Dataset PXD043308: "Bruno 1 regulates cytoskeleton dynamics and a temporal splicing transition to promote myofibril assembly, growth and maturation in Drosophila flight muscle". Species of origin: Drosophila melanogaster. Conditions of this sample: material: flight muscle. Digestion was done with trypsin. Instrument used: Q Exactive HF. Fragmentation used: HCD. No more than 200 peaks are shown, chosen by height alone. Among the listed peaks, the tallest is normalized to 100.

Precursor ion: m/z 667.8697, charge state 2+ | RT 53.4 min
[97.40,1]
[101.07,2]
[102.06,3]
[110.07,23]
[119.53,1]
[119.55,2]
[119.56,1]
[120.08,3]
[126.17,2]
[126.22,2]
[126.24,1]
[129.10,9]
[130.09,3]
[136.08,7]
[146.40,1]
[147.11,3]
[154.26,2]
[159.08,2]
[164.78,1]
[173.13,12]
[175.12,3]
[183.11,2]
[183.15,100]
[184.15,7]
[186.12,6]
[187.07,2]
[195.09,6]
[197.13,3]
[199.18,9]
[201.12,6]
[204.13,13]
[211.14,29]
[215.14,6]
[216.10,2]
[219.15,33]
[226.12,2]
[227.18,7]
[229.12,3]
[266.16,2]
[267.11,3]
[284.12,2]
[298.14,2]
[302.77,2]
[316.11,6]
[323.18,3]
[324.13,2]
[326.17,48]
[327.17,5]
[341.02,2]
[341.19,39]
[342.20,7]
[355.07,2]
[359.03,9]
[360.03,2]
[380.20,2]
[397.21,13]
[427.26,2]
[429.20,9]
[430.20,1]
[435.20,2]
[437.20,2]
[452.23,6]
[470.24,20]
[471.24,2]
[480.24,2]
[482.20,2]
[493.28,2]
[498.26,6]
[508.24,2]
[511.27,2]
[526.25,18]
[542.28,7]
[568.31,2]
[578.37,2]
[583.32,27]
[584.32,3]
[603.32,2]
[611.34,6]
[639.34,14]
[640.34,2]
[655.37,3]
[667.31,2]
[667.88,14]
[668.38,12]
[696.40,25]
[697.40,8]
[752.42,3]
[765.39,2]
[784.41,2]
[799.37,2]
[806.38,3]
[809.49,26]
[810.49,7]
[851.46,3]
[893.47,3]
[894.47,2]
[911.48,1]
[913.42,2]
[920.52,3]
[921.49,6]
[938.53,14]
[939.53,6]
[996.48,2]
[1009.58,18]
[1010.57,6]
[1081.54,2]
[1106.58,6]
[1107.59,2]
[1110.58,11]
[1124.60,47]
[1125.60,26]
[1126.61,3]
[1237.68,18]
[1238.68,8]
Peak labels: imm. E = 102.06, imm. H = 110.07, y1-H2O = 129.10, y1-NH3 = 130.09, y1 = 147.11, internal DA-CO = 159.08, a2 = 183.15, a2+i = 184.15, y2-H2O = 186.12, internal DA = 187.07, internal HG = 195.09, internal LI-CO = 199.18, internal LD-CO = 201.12, y2 = 204.13, b2 = 211.14, internal LI = 227.18, internal LD = 229.12, internal EH = 267.11, internal DAE = 316.11, y3-H2O = 323.18, internal EHG = 324.13, b3 = 326.17, b3+i = 327.17, y3 = 341.19, y3+i = 342.20, internal IEH = 380.20, b4 = 397.21, internal AELI = 427.26, internal LDAE = 429.20, internal LDAE+i = 430.20, y4-H2O = 452.23, y4 = 470.24, y4+i = 471.24, internal IIEH = 493.28, a5 = 498.26, b5-H2O = 508.24, b5 = 526.25, y5 = 583.32, y5+i = 584.32, a6 = 611.34, b6 = 639.34, b6+i = 640.34, y6 = 696.40, y6+i = 697.40, b7 = 752.42, y7 = 809.49, y7+i = 810.49, y8-H2O = 920.52, y8 = 938.53, y8+i = 939.53, y9 = 1009.58, y10-H2O = 1106.58, y10-H2O+i = 1107.59, y10 = 1124.60, y10+i = 1125.60, y10+2i = 1126.61, y11 = 1237.68, y11+i = 1238.68
Top candidate: PLDAELIIEHGK (99%)
Calculated mass: 1333.7242 Da
Matched intensity: 77%
Organism: Drosophila melanogaster
Observed mass: 1333.725 Da
Residues the ladder does not order: none